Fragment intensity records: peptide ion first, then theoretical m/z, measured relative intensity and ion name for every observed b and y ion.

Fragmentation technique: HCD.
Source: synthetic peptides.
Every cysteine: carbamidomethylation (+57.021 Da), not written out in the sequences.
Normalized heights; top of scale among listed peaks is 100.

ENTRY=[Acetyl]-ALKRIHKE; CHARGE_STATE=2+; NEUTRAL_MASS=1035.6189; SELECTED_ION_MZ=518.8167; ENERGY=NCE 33
148.060	2 y(1)
227.139	1 b(2)
276.155	32 y(2)
381.243	21 b(6)++
405.751	7 y(6)++
413.214	7 y(3)
445.290	100 b(7)++
462.293	13 y(7)++
511.335	14 b(4)
526.298	2 y(4)
624.419	6 b(5)
682.399	10 y(5)
761.478	40 b(6)
810.494	10 y(6)
923.578	2 y(7)

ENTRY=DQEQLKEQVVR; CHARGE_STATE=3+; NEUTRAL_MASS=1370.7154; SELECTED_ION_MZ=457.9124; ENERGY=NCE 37
175.119	51 y(1)
244.093	27 b(2)
274.187	35 y(2)
373.135	5 b(3)
373.256	37 y(3)
379.730	30 y(6)++
436.272	9 y(7)++
500.301	2 y(8)++
501.314	58 y(4)
564.822	4 y(9)++
630.357	100 y(5)
758.452	51 y(6)
871.536	24 y(7)
999.595	1 y(8)

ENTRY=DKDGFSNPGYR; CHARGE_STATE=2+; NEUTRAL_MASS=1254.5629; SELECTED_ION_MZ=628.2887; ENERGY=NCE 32
175.119	10 y(1)
244.129	18 b(2)
338.182	2 y(2)
359.156	20 b(3)
395.204	3 y(3)
416.178	4 b(4)
492.257	48 y(4)
563.246	4 b(5)
570.775	18 y(10)++
606.299	16 y(5)
650.278	2 b(6)
693.331	53 y(6)
764.321	4 b(7)
840.400	19 y(7)
897.421	80 y(8)
1012.448	100 y(9)

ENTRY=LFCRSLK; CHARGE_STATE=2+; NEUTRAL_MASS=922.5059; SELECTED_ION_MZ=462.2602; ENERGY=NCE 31
147.113	31 y(1)
260.197	4 y(2)
261.160	10 b(2)
332.184	5 y(5)++
332.665	2 b(5)++
347.229	4 y(3)
405.718	53 y(6)++
421.190	2 b(3)
503.330	7 y(4)
577.292	5 b(4)
663.361	100 y(5)
777.408	25 b(6)
810.429	71 y(6)

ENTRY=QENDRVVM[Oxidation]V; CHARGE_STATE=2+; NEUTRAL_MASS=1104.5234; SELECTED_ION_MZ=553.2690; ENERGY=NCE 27
118.086	15 y(1)
258.108	19 b(2)
265.122	100 y(2)
364.190	19 y(3)
371.678	4 b(6)++
421.212	12 b(7)++
494.729	51 b(8)++
619.360	11 y(5)
643.279	4 b(5)
734.387	8 y(6)
742.348	12 b(6)
841.416	61 b(7)
848.429	55 y(7)
977.472	14 y(8)
988.452	8 b(8)

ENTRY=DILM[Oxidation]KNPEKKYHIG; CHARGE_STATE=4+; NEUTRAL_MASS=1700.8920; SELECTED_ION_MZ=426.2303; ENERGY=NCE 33
189.123	53 y(2)
229.118	41 b(2)
324.515	23 y(8)+++
326.182	31 y(3)
342.202	6 b(3)
366.191	1 b(6)++
373.221	27 y(6)++
405.228	5 y(10)+++
437.743	2 y(7)++
454.240	35 y(11)+++
459.580	3 b(11)+++
486.269	86 y(8)++
489.246	24 y(4)
491.934	100 y(12)+++
505.266	7 b(12)+++
543.291	26 y(9)++
607.338	50 y(10)++
617.341	23 y(5)
680.856	31 y(11)++
731.376	2 b(6)
737.398	3 y(12)++
745.436	18 y(6)
874.478	4 y(7)
971.531	18 y(8)
1085.574	3 y(9)

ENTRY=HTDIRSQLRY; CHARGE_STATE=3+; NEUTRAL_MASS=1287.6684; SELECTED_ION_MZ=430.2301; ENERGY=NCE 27
182.081	2 y(1)
239.114	4 b(2)
354.141	24 b(3)
419.712	1 b(7)++
451.266	1 y(3)
468.275	100 y(7)++
525.788	10 y(8)++
554.305	2 b(9)++
576.312	38 y(9)++
666.357	4 y(5)

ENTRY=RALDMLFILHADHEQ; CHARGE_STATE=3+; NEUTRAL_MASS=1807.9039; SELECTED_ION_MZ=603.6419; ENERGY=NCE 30
147.076	68 y(1)
276.119	8 y(2)
294.152	3 b(5)++
341.230	2 b(3)
350.694	8 b(6)++
368.654	49 y(6)++
413.178	21 y(3)
424.228	18 b(7)++
425.196	28 y(7)++
456.257	35 b(4)
480.770	6 b(8)++
481.738	12 y(8)++
528.205	18 y(4)
537.312	3 b(9)++
555.272	34 y(9)++
587.297	53 b(5)
599.242	45 y(5)
605.842	13 b(10)++
641.360	8 b(11)++
677.335	5 y(11)++
698.874	58 b(12)++
700.381	88 b(6)
736.301	83 y(6)
767.403	41 b(13)++
831.925	28 b(14)++
847.449	100 b(7)
849.385	52 y(7)
960.534	48 b(8)
962.469	20 y(8)
1073.618	38 b(9)
1109.537	9 y(9)
1281.714	3 b(11)
1396.741	3 b(12)

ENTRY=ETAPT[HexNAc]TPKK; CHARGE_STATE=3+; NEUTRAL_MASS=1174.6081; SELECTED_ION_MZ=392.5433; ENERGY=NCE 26
147.113	35 y(1)
231.098	31 b(2)
275.208	11 y(2)
302.135	9 b(3)
372.261	100 y(3)
437.748	10 y(6)++
473.308	40 y(4)

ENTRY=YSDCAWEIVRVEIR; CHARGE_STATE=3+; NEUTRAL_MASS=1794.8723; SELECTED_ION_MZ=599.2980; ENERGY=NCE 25
175.119	1 y(1)
251.103	21 b(2)
288.203	9 y(2)
336.711	1 y(5)++
366.130	4 b(3)
386.245	2 y(6)++
442.787	5 y(7)++
507.309	9 y(8)++
526.160	2 b(4)
597.197	2 b(5)
600.348	29 y(9)++
635.867	28 y(10)++
715.882	32 y(11)++
773.396	100 y(12)++
816.912	81 y(13)++